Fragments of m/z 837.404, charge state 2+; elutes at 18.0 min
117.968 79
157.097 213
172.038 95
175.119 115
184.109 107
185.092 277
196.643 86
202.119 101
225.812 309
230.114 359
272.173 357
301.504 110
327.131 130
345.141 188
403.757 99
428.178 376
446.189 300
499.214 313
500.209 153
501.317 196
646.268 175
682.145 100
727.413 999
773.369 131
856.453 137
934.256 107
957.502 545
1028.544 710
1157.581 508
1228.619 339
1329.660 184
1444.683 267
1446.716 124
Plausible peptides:
1. (cam)-ATDTAEATEPETKPR [90%]
Modified residues: carbamidomethylation on the N-terminus | Monoisotopic mass: 1672.7904 Da | Cleavages seen: 12 of 14 | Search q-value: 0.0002
What each peak is: 175.119 y1, 272.173 y2, 501.317 y4, 727.413 y6, 856.453 y7, 957.502 y8, 1028.544 y9, 1157.581 y10, 1228.619 y11, 1329.660 y12, 1444.683 y13, 773.369 y14(2+), 230.114 b2, 345.141 b3, 446.189 b4, 646.268 b6, 327.131 b3-H2O, 428.178 b4-H2O, 499.214 b5-H2O, 202.119 a2

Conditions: Source organism: Streptomyces peucetius subsp. caesius. Enzyme: trypsin. Note that the data were acquired on Q Exactive HF with HCD fragmentation.